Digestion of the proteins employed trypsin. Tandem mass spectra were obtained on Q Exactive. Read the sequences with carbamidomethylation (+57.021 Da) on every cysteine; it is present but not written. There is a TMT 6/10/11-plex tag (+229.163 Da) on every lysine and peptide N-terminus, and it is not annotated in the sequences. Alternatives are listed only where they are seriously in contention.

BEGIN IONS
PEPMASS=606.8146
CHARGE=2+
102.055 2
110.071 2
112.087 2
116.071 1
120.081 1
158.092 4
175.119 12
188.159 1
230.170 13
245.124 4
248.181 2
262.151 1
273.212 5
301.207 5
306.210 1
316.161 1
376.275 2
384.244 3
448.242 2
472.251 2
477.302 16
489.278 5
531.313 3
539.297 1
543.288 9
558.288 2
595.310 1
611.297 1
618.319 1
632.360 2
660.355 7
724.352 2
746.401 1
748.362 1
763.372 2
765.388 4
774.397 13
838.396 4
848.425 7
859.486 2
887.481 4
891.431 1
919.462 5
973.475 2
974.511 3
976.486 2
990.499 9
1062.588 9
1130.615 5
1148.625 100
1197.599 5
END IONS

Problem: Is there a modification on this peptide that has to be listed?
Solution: Reportable modification: yes; oxidation on M2.

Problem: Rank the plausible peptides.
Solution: AM(ox)FENLSR - 99%

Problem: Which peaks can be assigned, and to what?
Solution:
230.170: whole tag
774.397: b5-CH4SO
175.119: y1
660.355: b4-CH4SO
848.425: y7-CH4SO
489.278: y4
301.207: b1
273.212: a1
887.481: b6-CH4SO
765.388: y6
245.124: y2-NH3
158.092: y1-NH3
838.396: b5
531.313: b3-CH4SO
384.244: b2-CH4SO
974.511: b7-CH4SO
112.087: imm R-NH3
472.251: y4-NH3
102.055: imm E
724.352: b4
448.242: b2
262.151: y2
618.319: y5
120.081: imm F
595.310: b3
748.362: y6-NH3

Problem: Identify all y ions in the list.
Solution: y1, y2, y4, y5 and y6.

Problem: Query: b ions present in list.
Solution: b1, b2, b3, b4 and b5.